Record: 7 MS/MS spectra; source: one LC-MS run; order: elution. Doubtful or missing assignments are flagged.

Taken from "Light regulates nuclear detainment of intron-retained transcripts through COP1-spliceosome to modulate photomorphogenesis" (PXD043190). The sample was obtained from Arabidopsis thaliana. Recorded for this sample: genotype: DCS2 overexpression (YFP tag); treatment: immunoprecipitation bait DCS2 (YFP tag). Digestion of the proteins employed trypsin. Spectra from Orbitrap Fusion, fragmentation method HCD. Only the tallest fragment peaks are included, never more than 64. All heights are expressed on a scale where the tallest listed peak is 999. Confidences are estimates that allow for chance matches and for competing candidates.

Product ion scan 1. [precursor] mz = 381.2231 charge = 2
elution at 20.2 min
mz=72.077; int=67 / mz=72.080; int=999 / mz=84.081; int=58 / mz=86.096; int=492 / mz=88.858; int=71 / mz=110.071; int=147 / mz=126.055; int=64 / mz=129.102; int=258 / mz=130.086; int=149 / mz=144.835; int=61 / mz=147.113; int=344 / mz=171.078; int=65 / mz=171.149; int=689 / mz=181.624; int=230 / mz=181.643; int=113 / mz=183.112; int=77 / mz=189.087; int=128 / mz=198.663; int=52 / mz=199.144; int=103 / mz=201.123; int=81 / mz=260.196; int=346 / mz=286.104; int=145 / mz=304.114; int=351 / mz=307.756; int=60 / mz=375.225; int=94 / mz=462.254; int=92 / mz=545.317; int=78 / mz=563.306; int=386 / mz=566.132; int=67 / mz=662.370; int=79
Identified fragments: 72.080 -> imm V; 84.081 -> imm K-NH3; 86.096 -> imm L/I; 129.102 -> y1-H2O; 130.086 -> y1-NH3; 147.113 -> y1; 171.078 -> int TS-H2O; 171.149 -> a2; 183.112 -> int VT-H2O; 189.087 -> int TS; 199.144 -> b2; 201.123 -> int VT; 260.196 -> y2; 286.104 -> int TSD-H2O; 304.114 -> int TSD; 375.225 -> y3; 462.254 -> y4; 563.306 -> y5; 662.370 -> y6
Candidate sequences:
#1 VVTSDLK, secure, 99%
Chemical formula: C33H60N8O12
Monoisotopic mass: 760.4331 Da
Bond coverage: 6 of 6
Residues whose order the peaks leave open: none

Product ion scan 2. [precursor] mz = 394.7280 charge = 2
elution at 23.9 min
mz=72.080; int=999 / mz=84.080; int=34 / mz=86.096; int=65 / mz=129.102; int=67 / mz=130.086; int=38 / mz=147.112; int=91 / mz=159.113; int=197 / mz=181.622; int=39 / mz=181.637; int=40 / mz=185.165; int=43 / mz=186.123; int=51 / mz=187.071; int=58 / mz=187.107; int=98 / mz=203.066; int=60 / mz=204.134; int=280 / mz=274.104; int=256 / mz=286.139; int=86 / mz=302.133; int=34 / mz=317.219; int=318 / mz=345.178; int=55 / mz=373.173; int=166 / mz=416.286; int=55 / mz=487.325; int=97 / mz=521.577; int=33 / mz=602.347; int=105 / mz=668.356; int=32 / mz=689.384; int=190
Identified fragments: 72.080 -> imm V; 84.080 -> imm K-NH3; 86.096 -> imm L/I; 129.102 -> y1-H2O; 130.086 -> y1-NH3; 147.112 -> y1; 159.113 -> a2; 186.123 -> y2-H2O; 187.071 -> int DA; 187.107 -> b2; 203.066 -> int SD; 204.134 -> y2; 274.104 -> int SDA; 286.139 -> int DAV; 302.133 -> b3; 317.219 -> y3; 345.178 -> a4; 373.173 -> b4; 416.286 -> y4; 487.325 -> y5; 602.347 -> y6; 689.384 -> y7
Candidate sequences:
#1 VSDAVLGK, secure, 99%
Chemical formula: C34H61N9O12
Monoisotopic mass: 787.4440 Da
Bond coverage: 7 of 7
Residues whose order the peaks leave open: none

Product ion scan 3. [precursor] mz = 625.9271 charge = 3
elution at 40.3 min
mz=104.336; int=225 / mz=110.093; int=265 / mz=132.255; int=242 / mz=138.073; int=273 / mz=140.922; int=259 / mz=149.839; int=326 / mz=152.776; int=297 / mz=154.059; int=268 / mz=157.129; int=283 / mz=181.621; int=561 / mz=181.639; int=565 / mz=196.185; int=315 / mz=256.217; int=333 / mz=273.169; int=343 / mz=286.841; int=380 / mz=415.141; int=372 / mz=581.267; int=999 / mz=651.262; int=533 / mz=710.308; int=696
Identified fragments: 581.267 -> y4; 651.262 -> b5; 710.308 -> y5
Candidate sequences:
#1 KDEDYPTGEMEYENR, uncertain, 60%

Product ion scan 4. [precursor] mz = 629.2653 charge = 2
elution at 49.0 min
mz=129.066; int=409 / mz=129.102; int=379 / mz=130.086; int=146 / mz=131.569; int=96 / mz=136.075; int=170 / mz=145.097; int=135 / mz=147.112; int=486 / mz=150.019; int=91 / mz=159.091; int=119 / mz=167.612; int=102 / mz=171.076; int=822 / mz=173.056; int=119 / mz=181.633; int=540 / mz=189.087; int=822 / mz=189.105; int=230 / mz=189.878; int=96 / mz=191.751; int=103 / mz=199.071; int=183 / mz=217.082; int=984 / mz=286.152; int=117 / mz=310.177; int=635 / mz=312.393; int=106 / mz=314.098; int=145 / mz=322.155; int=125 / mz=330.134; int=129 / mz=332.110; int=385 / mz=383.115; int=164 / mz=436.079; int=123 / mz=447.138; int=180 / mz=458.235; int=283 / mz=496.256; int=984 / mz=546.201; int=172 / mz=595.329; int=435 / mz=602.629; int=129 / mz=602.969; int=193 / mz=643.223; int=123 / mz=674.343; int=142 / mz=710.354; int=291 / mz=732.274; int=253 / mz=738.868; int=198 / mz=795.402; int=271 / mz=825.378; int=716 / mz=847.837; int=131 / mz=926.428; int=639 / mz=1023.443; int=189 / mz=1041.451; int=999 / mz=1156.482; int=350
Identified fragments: 129.102 -> y1-H2O; 130.086 -> y1-NH3; 136.075 -> imm Y; 147.112 -> y1; 159.091 -> imm W; 189.087 -> a2; 199.071 -> b2-H2O; 217.082 -> b2; 310.177 -> y2; 314.098 -> b3-H2O; 332.110 -> b3; 447.138 -> int DDTD; 496.256 -> y3; 595.329 -> y4; 710.354 -> y5; 825.378 -> y6; 926.428 -> y7; 1023.443 -> y8-H2O; 1041.451 -> y8; 1156.482 -> y9
Candidate sequences:
#1 TDDTDDVWYK, secure, 99%
Chemical formula: C55H76N12O22
Monoisotopic mass: 1256.5197 Da
Bond coverage: 9 of 9
Taxon: Arabidopsis thaliana
Residues whose order the peaks leave open: none

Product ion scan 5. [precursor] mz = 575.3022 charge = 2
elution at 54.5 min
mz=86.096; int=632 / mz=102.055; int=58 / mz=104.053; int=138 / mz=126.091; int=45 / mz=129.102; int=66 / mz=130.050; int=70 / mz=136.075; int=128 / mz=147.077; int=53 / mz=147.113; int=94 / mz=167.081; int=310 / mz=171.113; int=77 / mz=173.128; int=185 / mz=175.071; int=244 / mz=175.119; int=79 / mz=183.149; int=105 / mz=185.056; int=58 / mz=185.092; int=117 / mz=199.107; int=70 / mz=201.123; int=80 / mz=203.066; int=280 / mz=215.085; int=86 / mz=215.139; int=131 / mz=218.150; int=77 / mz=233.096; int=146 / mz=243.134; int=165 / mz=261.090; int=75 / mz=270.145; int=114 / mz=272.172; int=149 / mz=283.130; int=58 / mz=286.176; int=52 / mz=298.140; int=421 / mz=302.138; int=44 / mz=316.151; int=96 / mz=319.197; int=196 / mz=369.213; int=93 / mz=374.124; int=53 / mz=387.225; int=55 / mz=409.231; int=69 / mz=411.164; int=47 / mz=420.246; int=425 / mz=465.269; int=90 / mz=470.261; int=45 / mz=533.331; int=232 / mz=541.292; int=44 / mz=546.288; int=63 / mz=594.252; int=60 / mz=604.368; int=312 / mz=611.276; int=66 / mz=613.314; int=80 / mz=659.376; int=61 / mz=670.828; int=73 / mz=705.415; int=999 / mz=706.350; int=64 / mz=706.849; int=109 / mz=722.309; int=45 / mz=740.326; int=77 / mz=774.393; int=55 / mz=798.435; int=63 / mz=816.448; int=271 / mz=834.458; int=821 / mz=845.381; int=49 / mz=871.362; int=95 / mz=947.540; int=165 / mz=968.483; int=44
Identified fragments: 86.096 -> imm L/I; 102.055 -> imm E; 129.102 -> y1-H2O; 147.113 -> y1; 175.071 -> a2; 185.056 -> b2-H2O; 201.123 -> y2-NH3; 203.066 -> b2; 215.139 -> int IT; 218.150 -> y2; 243.134 -> int LE; 286.176 -> int TAI; 298.140 -> b3-H2O; 316.151 -> b3; 319.197 -> y3; 387.225 -> int TAIT; 420.246 -> y4; 465.269 -> y9-H2O 2+; 533.331 -> y5; 604.368 -> y6; 705.415 -> y7; 816.448 -> y8-H2O; 834.458 -> y8; 947.540 -> y9
Candidate sequences:
#1 DSLETAITTAK, secure, 99%
Chemical formula: C48H84N12O20
Monoisotopic mass: 1148.5925 Da
Bond coverage: 9 of 10
Residues whose order the peaks leave open: D1-S2

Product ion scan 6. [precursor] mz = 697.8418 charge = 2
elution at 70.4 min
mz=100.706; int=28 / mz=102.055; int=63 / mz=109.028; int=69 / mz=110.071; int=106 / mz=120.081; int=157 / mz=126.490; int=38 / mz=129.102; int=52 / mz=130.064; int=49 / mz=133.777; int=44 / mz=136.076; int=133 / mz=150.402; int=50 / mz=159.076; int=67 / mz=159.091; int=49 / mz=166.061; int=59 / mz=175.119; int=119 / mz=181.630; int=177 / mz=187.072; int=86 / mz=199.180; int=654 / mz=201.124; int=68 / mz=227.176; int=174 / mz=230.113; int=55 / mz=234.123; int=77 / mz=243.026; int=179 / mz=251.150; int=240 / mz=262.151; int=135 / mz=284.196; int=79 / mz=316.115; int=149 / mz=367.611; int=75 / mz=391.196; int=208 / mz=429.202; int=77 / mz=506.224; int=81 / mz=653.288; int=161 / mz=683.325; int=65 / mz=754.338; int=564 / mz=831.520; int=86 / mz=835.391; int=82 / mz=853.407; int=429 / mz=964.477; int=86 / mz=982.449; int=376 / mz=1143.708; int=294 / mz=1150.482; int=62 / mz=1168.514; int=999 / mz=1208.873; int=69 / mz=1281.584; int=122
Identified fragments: 102.055 -> imm E; 120.081 -> imm F; 159.076 -> int GE-CO; 175.119 -> y1; 187.072 -> int GE; 199.180 -> a2; 201.124 -> int VT; 227.176 -> b2; 262.151 -> y2; 284.196 -> b3; 316.115 -> int GEE; 391.196 -> y3; 429.202 -> int LGEE; 506.224 -> y4; 653.288 -> y5; 754.338 -> y6; 835.391 -> y7-H2O; 853.407 -> y7; 982.449 -> y8; 1168.514 -> y10; 1281.584 -> y11
Candidate sequences:
#1 LLGEEVTFDESR, secure, 99%
Chemical formula: C60H95N15O23
Monoisotopic mass: 1393.6725 Da
Bond coverage: 11 of 11
Residues whose order the peaks leave open: none

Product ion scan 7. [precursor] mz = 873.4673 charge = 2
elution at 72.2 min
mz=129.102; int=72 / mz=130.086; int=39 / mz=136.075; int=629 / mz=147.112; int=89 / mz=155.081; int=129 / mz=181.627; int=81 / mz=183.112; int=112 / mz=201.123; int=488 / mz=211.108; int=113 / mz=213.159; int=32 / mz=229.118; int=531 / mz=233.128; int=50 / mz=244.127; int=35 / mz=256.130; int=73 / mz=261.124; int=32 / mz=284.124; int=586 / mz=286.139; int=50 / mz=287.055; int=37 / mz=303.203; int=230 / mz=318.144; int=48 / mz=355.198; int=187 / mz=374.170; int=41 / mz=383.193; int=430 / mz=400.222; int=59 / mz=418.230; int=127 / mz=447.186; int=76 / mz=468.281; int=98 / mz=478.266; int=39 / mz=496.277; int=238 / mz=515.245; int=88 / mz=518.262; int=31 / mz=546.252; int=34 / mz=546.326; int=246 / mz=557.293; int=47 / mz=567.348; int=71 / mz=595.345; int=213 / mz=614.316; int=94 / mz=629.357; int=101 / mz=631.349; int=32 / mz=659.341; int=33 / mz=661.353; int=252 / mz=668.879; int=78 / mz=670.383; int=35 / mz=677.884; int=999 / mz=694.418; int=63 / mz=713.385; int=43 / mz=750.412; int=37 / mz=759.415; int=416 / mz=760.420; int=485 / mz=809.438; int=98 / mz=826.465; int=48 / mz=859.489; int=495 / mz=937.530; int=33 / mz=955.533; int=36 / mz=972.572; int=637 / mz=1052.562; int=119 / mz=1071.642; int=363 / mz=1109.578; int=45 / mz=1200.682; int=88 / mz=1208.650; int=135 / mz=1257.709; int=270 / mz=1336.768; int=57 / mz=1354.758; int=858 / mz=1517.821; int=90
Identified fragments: 129.102 -> y1-H2O; 130.086 -> y1-NH3; 136.075 -> imm Y; 147.112 -> y1; 155.081 -> int PG; 201.123 -> a2; 211.108 -> b2-H2O; 213.159 -> int VL; 229.118 -> b2; 233.128 -> int YP-CO; 244.127 -> int DK; 261.124 -> int YP; 284.124 -> int PGE; 286.139 -> int GEV; 303.203 -> y3; 318.144 -> int YPG; 374.170 -> b3-H2O; 383.193 -> int PGEV; 400.222 -> y4-H2O; 418.230 -> y4; 447.186 -> int YPGE; 496.277 -> int PGEVL; 518.262 -> a5; 546.252 -> b5; 546.326 -> y5; 595.345 -> int PGEVLV; 629.357 -> y12 2+; 661.353 -> y6; 668.879 -> y13-H2O 2+; 677.884 -> y13 2+; 750.412 -> y14-H2O 2+; 759.415 -> y14 2+; 760.420 -> y7; 859.489 -> y8; 972.572 -> y9; 1071.642 -> y10; 1200.682 -> y11; 1257.709 -> y12; 1354.758 -> y13; 1517.821 -> y14
Candidate sequences:
#1 EVYPGEVLVVDKDGVK, secure, 99%
Chemical formula: C79H128N18O26
Monoisotopic mass: 1744.9247 Da
Bond coverage: 13 of 15
Residues whose order the peaks leave open: E1-V2, G14-V15